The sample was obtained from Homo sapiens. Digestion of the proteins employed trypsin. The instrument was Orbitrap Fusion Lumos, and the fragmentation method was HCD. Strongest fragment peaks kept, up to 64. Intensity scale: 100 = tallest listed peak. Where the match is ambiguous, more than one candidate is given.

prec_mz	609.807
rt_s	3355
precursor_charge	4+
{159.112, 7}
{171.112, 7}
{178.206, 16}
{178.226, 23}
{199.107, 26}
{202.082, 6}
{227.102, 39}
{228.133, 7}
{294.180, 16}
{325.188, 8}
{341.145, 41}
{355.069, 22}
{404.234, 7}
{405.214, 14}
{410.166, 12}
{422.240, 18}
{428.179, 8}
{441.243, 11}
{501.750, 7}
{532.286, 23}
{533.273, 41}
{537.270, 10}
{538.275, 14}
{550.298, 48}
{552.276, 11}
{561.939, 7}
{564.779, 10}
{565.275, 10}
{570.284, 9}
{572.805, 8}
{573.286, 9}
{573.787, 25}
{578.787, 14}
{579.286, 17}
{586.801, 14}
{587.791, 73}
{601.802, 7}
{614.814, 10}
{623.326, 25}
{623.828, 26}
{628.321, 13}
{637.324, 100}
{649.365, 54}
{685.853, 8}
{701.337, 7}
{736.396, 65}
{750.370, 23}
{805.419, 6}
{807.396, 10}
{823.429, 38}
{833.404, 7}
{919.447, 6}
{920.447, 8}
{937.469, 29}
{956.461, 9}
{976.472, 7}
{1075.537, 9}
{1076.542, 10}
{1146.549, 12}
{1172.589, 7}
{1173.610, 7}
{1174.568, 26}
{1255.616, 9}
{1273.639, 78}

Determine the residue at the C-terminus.
K (lysine).

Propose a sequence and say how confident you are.
TPK(+114.04)EKEEFAVPENSSVQQFK 0.90; alternatively TPKEK(+114.04)EEFAVPENSSVQQFK 0.05

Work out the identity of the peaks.
637.32 is b10 2+; 1273.64 is b10; 587.79 is b9 2+; 736.40 is y6; 649.37 is y5; 550.30 is y4; 341.15 is internal PEN; 533.27 is y4-NH3; 227.10 is internal PE; 823.43 is y7; 937.47 is y8; 1174.57 is b9; 199.11 is b2; 750.37 is b12 2+; 532.29 is y4-H2O; 422.24 is y3; 579.29 is b9-H2O 2+ isotope; 294.18 is y2; 405.21 is y3-NH3; 578.79 is b9-H2O 2+; 628.32 is b10-H2O 2+; 1146.55 is y10-NH3; 552.28 is b8 2+; 441.24 is b3; 807.40 is b13 2+; 1255.62 is b10-H2O; 573.29 is y10-H2O 2+; 570.28 is b4; 956.46 is b7; 685.85 is b11 2+; 920.45 is y8-NH3; 325.19 is y5 2+; 428.18 is internal PENS; 171.11 is a2; 228.13 is internal VQ; 202.08 is internal NS; 919.45 is y8-H2O; 805.42 is y7-H2O

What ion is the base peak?
m/z 637.324 is assigned as b10 2+, that is, the first 10 residues (TPKEKEEFAV), charge 2+.

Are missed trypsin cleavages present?
The missed-cleavage count is 1, with no cut after K5.

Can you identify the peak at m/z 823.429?
The m/z 823.429 peak is y7, meaning the last 7 residues (SSVQQFK), charge 1+.